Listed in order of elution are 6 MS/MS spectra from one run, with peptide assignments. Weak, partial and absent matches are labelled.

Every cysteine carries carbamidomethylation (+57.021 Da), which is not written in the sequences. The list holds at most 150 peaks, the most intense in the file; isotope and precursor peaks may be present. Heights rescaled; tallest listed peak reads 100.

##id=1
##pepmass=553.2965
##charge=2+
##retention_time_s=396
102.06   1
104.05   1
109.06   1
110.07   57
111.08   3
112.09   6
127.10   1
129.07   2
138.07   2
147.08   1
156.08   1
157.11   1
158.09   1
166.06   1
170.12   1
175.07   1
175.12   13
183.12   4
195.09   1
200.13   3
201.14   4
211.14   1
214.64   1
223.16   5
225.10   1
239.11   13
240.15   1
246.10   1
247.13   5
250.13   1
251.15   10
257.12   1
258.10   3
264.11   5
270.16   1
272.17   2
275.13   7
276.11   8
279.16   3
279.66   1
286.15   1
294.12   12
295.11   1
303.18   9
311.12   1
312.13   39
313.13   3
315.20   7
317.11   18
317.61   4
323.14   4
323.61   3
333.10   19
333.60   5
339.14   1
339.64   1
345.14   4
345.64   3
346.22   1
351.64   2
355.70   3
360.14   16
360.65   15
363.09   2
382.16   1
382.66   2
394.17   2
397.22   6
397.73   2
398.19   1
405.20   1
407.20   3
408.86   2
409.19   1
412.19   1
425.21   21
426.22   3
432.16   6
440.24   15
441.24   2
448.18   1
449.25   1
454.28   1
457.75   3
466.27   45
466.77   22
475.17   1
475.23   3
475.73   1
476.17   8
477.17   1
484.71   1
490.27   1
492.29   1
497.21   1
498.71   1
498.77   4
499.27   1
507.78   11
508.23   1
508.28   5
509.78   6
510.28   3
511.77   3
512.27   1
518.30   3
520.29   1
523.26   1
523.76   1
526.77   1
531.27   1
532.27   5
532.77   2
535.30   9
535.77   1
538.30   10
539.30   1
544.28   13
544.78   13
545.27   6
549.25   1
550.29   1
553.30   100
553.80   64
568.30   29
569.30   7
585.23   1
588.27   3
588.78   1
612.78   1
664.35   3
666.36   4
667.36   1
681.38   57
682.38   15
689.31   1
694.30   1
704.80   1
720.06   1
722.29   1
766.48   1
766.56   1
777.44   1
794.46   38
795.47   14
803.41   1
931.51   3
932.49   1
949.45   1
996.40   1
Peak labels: 553.30 (precursor(2+)), 553.80 (precursor(2+) isotope), 110.07 (imm(H)), 681.38 (y(5)), 466.27 (y(7)(2+)), 312.13 (b(3)), 794.46 (y(6)), 568.30 (y(4)), 466.77 (y(7)(2+) isotope), 425.21 (b(4)), 440.24 (y(3)), 682.38 (y(5) isotope), 795.47 (y(6) isotope), 175.12 (y(1)), 294.12 (b(3)-H2O), 251.15 (HL internal), 538.30 (b(5)), 303.18 (y(2)), 569.30 (y(4) isotope), 112.09 (imm(R-NH3)), 509.78 (y(8)(2+)), 397.22 (a(4)), 223.16 (HL-CO internal), 666.36 (b(6)), 510.28 (y(8)(2+) isotope), 457.75 (y(7)-NH3(2+)), 426.22 (b(4) isotope), 313.13 (b(3) isotope), 664.35 (y(5)-NH3), 407.20 (b(4)-H2O), 111.08 (imm(H) isotope), 397.73 (y(6)(2+)), 441.24 (y(3) isotope), 777.44 (y(6)-NH3), 803.41 (b(7)), 520.29 (b(5)-H2O), 157.11 (y(1)-H2O), 550.29 (y(4)-H2O), 147.08 (a(2)), 539.30 (b(5) isotope), 175.07 (b(2)), 286.15 (y(2)-NH3), 667.36 (b(6) isotope), 158.09 (y(1)-NH3), 225.10 (SH internal), 492.29 (HLIQ internal)
Candidates: {"SSHLIQHQR": "favoured, 65%", "SSHLLQHQR": "outside chance, 30%"}

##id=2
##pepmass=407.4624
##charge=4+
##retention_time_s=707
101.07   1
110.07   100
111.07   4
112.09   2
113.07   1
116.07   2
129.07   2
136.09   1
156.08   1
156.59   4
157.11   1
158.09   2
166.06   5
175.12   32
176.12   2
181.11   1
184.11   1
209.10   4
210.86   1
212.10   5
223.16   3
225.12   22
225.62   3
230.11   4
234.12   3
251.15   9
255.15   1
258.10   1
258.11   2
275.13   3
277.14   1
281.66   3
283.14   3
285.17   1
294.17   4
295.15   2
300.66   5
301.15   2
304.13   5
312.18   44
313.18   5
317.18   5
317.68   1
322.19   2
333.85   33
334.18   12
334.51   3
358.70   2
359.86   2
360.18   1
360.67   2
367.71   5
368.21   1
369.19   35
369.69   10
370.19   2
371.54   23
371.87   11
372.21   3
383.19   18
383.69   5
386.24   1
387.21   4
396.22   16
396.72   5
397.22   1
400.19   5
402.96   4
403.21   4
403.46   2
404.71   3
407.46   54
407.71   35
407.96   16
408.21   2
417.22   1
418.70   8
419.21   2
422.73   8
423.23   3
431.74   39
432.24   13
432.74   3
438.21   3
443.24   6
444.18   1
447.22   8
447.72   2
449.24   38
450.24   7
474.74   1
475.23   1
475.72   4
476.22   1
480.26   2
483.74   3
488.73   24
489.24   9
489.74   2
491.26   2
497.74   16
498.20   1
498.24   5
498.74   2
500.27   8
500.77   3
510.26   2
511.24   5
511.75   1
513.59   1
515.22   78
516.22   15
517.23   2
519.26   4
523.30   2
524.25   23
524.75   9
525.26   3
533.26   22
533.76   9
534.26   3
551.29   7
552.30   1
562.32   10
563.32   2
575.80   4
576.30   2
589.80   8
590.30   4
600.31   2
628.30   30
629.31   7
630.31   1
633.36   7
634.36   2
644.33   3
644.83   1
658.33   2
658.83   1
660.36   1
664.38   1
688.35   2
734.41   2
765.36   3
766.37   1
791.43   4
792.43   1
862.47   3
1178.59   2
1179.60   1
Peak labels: 110.07 (imm(H)), 515.22 (b(5)), 407.46 (precursor(4+)), 312.18 (y(2)), 431.74 (y(8)(2+)), 449.24 (y(3)), 407.71 (precursor(4+) isotope), 333.85 (y(9)(3+)), 175.12 (y(1)), 628.30 (b(6)), 488.73 (b(10)-H2O(2+)), 371.54 (y(10)(3+)), 524.25 (b(11)-H2O(2+)), 225.12 (y(3)(2+)), 533.26 (b(11)(2+)), 383.19 (b(7)(2+)), 497.74 (b(10)(2+)), 407.96 (precursor(4+) 2nd isotope), 396.22 (y(7)(2+)), 516.22 (b(5) isotope), 432.24 (y(8)(2+) isotope), 334.18 (y(9)(3+) isotope), 371.87 (y(10)(3+) isotope), 562.32 (y(4)), 251.15 (LH internal), 489.24 (b(10)-H2O(2+) isotope), 524.75 (b(11)-H2O(2+) isotope), 533.76 (b(11)(2+) isotope), 422.73 (y(8)-H2O(2+)), 418.70 (b(8)(2+)), 500.27 (y(9)(2+)), 589.80 (b(12)(2+)), 447.22 (b(9)(2+)), 629.31 (b(6) isotope), 450.24 (y(3) isotope), 633.36 (y(5)), 383.69 (b(7)(2+) isotope), 317.18 (y(5)(2+)), 400.19 (b(4)), 498.24 (b(10)(2+) isotope), 396.72 (y(7)(2+) isotope), 212.10 (AGT-H2O internal), 367.71 (y(6)(2+)), 313.18 (y(2) isotope), 111.07 (imm(H) isotope), 156.59 (y(2)(2+)), 791.43 (y(7)), 387.21 (y(7)-H2O(2+)), 209.10 (HA internal), 519.26 (y(14)(3+)), 230.11 (AGT internal), 402.96 (precursor-H2O(4+)), 294.17 (y(2)-H2O), 403.21 (precursor-NH3(4+)), 590.30 (b(12)(2+) isotope), 223.16 (LH-CO internal), 281.66 (y(4)(2+)), 225.62 (y(3)(2+) isotope), 423.23 (y(8)-H2O(2+) isotope), 500.77 (y(9)(2+) isotope), 765.36 (b(7)), 275.13 (HH internal), 334.51 (y(9)(3+) 2nd isotope), 432.74 (y(8)(2+) 2nd isotope), 862.47 (y(8)), 372.21 (y(10)(3+) 2nd isotope), 534.26 (b(11)(2+) 2nd isotope), 438.21 (b(9)-H2O(2+)), 525.26 (b(11)-H2O(2+) 2nd isotope), 658.33 (b(13)(2+)), 419.21 (b(8)(2+) isotope), 447.72 (b(9)(2+) isotope), 295.15 (y(2)-NH3), 563.32 (y(4) isotope), 600.31 (a(6)), 1178.59 (b(12)), 358.70 (y(6)-H2O(2+)), 112.09 (imm(R-NH3)), 129.07 (b(2)), 301.15 (AGTA internal), 489.74 (b(10)-H2O(2+) 2nd isotope), 403.46 (precursor-NH3(4+) isotope), 158.09 (y(1)-NH3), 734.41 (y(6)), 517.23 (b(5) 2nd isotope), 634.36 (y(5) isotope), 491.26 (y(9)-H2O(2+)), 408.21 (precursor(4+) 3rd isotope), 322.19 (LHA internal), 498.74 (b(10)(2+) 2nd isotope), 258.11 (b(5)(2+)), 176.12 (y(1) isotope), 368.21 (y(6)(2+) isotope), 285.17 (b(3)), 792.43 (y(7) isotope), 498.20 (b(5)-NH3), 157.11 (y(1)-H2O), 444.18 (GRDD internal), 317.68 (y(5)(2+) isotope), 1179.60 (b(12) isotope), 181.11 (HA-CO internal), 101.07 (a(2)), 397.22 (y(7)(2+) 2nd isotope), 766.37 (b(7) isotope), 630.31 (b(6) 2nd isotope), 658.83 (b(13)(2+) isotope)
Candidates: {"AGRDDLHAGTALHHR": "secure, 99%"}
Formula: C67H107N27O21; Taxon: Homo sapiens

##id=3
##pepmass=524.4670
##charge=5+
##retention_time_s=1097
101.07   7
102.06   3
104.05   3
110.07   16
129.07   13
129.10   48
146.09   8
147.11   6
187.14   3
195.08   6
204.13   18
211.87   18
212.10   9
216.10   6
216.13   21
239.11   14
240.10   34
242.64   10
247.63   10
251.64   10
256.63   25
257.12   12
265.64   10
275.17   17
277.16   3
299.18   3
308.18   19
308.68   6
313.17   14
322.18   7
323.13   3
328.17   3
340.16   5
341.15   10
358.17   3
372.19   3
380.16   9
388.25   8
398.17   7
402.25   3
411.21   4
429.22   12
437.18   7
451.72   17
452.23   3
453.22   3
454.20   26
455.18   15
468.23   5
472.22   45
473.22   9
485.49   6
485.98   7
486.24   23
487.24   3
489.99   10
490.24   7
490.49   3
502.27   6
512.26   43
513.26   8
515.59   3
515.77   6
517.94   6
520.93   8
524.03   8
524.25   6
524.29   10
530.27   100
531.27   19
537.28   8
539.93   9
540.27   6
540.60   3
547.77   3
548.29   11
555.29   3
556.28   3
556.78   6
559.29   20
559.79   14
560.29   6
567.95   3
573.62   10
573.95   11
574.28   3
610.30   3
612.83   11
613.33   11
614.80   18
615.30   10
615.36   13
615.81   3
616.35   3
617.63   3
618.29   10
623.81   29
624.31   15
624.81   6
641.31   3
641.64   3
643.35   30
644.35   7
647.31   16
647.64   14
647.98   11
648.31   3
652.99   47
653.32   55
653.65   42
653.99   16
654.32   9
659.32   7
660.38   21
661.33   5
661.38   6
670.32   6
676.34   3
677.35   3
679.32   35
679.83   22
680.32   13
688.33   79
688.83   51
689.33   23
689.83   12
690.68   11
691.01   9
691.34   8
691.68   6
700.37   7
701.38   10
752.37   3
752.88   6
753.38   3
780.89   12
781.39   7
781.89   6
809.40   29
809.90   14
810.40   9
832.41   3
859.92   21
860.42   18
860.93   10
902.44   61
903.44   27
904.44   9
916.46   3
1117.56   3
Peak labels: 530.27 (b(13)(3+)), 688.33 (y(12)(2+)), 902.44 (y(8)), 688.83 (y(12)(2+) isotope), 129.10 (y(1)-H2O), 679.32 (y(12)-H2O(2+)), 623.81 (y(11)(2+)), 903.44 (y(8) isotope), 689.33 (y(12)(2+) 2nd isotope), 679.83 (y(12)-H2O(2+) isotope), 559.29 (y(10)(2+)), 204.13 (y(2)), 614.80 (y(11)-H2O(2+)), 275.17 (y(3)), 451.72 (y(8)(2+)), 624.31 (y(11)(2+) isotope), 559.79 (y(10)(2+) isotope), 680.32 (y(12)-H2O(2+) 2nd isotope), 689.83 (y(12)(2+) 3rd isotope), 429.22 (GRNT internal), 548.29 (y(5)), 613.33 (b(10)-H2O(2+)), 615.30 (y(11)-H2O(2+) isotope), 904.44 (y(8) 2nd isotope), 473.22 (QCLA internal), 388.25 (y(4)), 101.07 (imm(Q)), 659.32 (y(6)-NH3), 147.11 (y(1)), 515.77 (y(9)(2+)), 560.29 (y(10)(2+) 2nd isotope), 624.81 (y(11)(2+) 2nd isotope), 102.06 (imm(E)), 676.34 (y(6)), 452.23 (y(8)(2+) isotope), 1117.56 (y(10)), 677.35 (y(6) isotope), 328.17 (GRN internal), 752.37 (y(13)(2+))
Candidates: {"[Carbamyl]-SWRGRNTTIKEESKPEQCLAGK": "secure, 99%"}
Formula: C109H180N36O37S; Taxon: Homo sapiens

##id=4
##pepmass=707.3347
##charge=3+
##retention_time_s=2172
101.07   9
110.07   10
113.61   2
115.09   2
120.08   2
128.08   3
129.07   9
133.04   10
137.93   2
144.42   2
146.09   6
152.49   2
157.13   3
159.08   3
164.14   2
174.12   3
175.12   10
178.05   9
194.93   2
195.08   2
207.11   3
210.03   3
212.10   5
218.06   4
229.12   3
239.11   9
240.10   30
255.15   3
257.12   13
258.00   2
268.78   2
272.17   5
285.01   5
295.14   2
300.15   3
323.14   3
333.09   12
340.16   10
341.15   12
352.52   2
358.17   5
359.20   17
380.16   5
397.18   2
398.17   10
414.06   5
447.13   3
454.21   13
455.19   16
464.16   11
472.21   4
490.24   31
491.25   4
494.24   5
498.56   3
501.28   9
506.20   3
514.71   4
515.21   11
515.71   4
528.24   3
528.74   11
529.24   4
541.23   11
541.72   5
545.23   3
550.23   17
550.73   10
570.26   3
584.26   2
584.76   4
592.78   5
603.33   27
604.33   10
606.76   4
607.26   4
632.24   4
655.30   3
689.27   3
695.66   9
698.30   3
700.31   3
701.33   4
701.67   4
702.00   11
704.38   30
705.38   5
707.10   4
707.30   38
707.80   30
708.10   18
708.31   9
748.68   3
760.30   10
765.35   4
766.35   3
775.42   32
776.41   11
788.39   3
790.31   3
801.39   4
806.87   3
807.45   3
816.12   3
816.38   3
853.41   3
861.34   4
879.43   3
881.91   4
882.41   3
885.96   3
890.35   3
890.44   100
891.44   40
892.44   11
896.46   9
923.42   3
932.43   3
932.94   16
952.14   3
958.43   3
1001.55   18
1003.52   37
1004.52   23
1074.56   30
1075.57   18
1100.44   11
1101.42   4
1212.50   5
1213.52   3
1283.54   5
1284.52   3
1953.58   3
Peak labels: 890.44 (y(8)), 891.44 (y(8) isotope), 1003.52 (y(9)), 775.42 (y(7)), 490.24 (y(4)), 704.38 (y(6)), 1074.56 (y(10)), 603.33 (y(5)), 1004.52 (y(9) isotope), 1075.57 (y(10) isotope), 550.23 (b(11)-H2O(2+)), 359.20 (y(3)), 455.19 (b(4)-NH3), 454.21 (b(4)-H2O), 333.09 (CGD internal), 776.41 (y(7) isotope), 515.21 (b(10)-NH3(2+)), 892.44 (y(8) 2nd isotope), 1100.44 (b(11)-NH3), 604.33 (y(5) isotope), 175.12 (y(1)), 133.04 (imm(C(cam))), 705.38 (y(6) isotope), 272.17 (y(2)), 358.17 (DGGK internal), 514.71 (b(10)-H2O(2+)), 632.24 (b(5)), 701.67 (precursor-H2O(3+) isotope), 515.71 (b(10)-NH3(2+) isotope), 472.21 (b(4)), 218.06 (CG internal), 491.25 (y(4) isotope), 701.33 (precursor-H2O(3+)), 229.12 (ID internal), 689.27 (b(6)), 255.15 (y(2)-NH3), 816.38 (y(16)-NH3(2+)), 1213.52 (b(12)-NH3), 300.15 (AID internal)
Candidates: {"DEARCGDGGKAIDATLMSPR": "secure, 99%"}
Formula: C84H142N28O32S2; Taxon: Homo sapiens

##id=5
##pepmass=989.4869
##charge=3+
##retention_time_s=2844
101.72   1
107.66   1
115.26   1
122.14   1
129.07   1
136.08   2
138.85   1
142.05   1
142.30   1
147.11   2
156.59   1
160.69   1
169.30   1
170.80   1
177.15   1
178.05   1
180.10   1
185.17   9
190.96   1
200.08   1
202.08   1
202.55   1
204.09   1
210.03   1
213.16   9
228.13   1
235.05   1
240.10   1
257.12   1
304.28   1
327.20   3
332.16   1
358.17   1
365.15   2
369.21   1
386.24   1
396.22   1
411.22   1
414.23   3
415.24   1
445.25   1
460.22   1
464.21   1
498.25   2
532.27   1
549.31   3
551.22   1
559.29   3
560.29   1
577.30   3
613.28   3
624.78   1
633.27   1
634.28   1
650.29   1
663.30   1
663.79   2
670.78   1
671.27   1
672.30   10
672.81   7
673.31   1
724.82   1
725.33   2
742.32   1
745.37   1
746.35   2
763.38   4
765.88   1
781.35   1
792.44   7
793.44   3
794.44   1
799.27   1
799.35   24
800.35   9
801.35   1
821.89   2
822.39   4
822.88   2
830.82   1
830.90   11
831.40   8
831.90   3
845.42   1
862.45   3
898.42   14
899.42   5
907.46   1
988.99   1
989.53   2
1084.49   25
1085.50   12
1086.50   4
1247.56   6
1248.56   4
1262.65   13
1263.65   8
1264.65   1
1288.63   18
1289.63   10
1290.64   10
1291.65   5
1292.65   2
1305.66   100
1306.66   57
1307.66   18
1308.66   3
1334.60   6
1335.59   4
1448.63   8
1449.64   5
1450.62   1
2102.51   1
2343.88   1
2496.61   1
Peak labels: 1084.49 (y(9)), 799.35 (y(7)), 1288.63 (b(11)-H2O), 898.42 (y(8)), 1085.50 (y(9) isotope), 830.90 (y(14)(2+)), 1289.63 (b(11)-H2O isotope), 1290.64 (b(11)-H2O 2nd isotope), 800.35 (y(7) isotope), 213.16 (VL internal), 185.17 (VL-CO internal), 831.40 (y(14)(2+) isotope), 1448.63 (y(12)), 1247.56 (y(10)), 1334.60 (y(11)), 1449.64 (y(12) isotope), 1291.65 (b(11)-H2O 3rd isotope), 899.42 (y(8) isotope), 1248.56 (y(10) isotope), 1335.59 (y(11) isotope), 1086.50 (y(9) 2nd isotope), 822.39 (y(14)-NH3(2+)), 327.20 (VLN internal), 414.23 (VLNS internal), 613.28 (y(5)), 831.90 (y(14)(2+) 2nd isotope), 822.88 (y(14)-NH3(2+) isotope), 136.08 (imm(Y)), 365.15 (NSY internal), 147.11 (y(1)), 498.25 (y(4)), 821.89 (y(14)-H2O(2+)), 742.32 (y(6)), 228.13 (LN internal), 202.08 (NS internal), 411.22 (y(3)), 724.82 (y(12)(2+)), 781.35 (y(7)-H2O), 801.35 (y(7) 2nd isotope), 551.22 (NSYW internal), 415.24 (VLNS internal isotope), 129.07 (AG internal)
Candidates: {"[Acetyl]-ERAGRHCGALRVLNSYWVGEDSTYK": "secure, 99%"}
Formula: C128H196N40O40S; Taxon: Homo sapiens

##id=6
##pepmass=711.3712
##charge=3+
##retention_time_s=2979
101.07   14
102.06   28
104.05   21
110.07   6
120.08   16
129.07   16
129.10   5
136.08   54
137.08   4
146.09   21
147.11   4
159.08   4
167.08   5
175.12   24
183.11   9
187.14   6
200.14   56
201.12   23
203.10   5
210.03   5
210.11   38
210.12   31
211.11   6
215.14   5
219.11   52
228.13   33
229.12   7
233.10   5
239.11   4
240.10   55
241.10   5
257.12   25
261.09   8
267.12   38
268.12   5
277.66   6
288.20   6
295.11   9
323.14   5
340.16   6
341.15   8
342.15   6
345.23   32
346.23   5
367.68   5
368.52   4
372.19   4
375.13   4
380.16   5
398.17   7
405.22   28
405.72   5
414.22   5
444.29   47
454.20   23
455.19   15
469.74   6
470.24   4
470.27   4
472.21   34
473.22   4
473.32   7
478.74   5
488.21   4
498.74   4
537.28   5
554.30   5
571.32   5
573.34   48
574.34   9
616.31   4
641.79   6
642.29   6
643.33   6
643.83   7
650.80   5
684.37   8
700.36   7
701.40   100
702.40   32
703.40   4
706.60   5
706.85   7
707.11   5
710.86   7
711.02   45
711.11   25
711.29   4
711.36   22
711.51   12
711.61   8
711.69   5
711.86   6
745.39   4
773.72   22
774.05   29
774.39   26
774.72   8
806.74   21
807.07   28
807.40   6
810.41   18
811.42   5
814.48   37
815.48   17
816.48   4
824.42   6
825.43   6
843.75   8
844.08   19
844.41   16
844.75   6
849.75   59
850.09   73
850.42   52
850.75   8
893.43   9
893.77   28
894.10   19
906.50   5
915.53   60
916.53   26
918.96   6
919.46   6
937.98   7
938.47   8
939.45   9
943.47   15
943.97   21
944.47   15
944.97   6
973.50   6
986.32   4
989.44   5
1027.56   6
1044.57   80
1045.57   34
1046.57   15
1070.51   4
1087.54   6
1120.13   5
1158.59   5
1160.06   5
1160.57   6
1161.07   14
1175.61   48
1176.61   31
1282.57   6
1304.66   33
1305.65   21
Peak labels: 701.40 (y(6)), 1044.57 (y(9)), 915.53 (y(8)), 573.34 (y(5)), 1175.61 (y(10)), 444.29 (y(4)), 814.48 (y(7)), 1045.57 (y(9) isotope), 1304.66 (y(11)), 345.23 (y(3)), 702.40 (y(6) isotope), 1176.61 (y(10) isotope), 102.06 (a(1)), 916.53 (y(8) isotope), 175.12 (y(1)), 104.05 (imm(M)), 815.48 (y(7) isotope), 1046.57 (y(9) 2nd isotope), 101.07 (imm(Q)), 574.34 (y(5) isotope), 684.37 (y(6)-NH3), 700.36 (b(7)), 643.83 (y(11)-H2O(2+)), 288.20 (y(2)), 1158.59 (y(10)-NH3), 346.23 (y(3) isotope), 816.48 (y(7) 2nd isotope), 703.40 (y(6) 2nd isotope)
Candidates: {"[Acetyl]-SSGAKNLKEMETLQEVGLR": "secure, 98%"}
Formula: C89H154N26O32S; Taxon: Homo sapiens

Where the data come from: Sampled organism(s): Homo sapiens. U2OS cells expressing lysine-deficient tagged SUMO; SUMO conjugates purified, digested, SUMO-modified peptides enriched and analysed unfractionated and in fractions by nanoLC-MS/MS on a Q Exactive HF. How were the ions fragmented? By HCD.